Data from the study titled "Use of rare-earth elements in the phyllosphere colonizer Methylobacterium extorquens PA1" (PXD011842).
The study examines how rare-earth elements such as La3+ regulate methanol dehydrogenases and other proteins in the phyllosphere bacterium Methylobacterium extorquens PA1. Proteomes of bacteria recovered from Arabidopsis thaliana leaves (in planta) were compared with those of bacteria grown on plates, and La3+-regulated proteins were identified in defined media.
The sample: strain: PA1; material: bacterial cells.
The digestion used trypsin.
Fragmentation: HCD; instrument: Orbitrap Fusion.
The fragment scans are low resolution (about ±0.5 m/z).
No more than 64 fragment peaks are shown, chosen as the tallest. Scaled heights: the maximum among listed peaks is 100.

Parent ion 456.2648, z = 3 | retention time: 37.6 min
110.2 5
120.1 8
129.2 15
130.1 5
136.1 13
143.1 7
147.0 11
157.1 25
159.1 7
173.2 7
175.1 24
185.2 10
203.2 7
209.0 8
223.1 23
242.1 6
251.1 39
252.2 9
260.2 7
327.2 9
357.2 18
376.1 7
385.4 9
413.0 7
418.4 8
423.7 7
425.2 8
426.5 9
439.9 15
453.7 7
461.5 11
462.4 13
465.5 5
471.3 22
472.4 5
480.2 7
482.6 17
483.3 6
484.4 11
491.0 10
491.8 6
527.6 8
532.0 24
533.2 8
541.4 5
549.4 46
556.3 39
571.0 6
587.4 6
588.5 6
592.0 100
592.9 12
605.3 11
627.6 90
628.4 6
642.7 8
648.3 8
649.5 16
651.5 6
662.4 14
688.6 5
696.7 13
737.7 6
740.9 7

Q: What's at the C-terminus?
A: That is arginine (R).

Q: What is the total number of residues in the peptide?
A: 13 residues in total.

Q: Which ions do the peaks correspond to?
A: 175.1 y(1) +R, 251.1 y(4)²⁺ +RAV, 357.2 y(6)²⁺ +PD, 471.3 y(8)²⁺ +VE, 556.3 y(10)²⁺ +GL, 592.0 y(11)²⁺ +A, 627.6 y(12)²⁺ +A, 185.2 b(2) +IA, 327.2 y(3)-H2O, 483.3 y(4)-H2O, 484.4 y(4)-NH3, 462.4 y(8)-H2O²⁺

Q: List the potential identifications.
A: IAAGLVEPDRAVR, probability 99%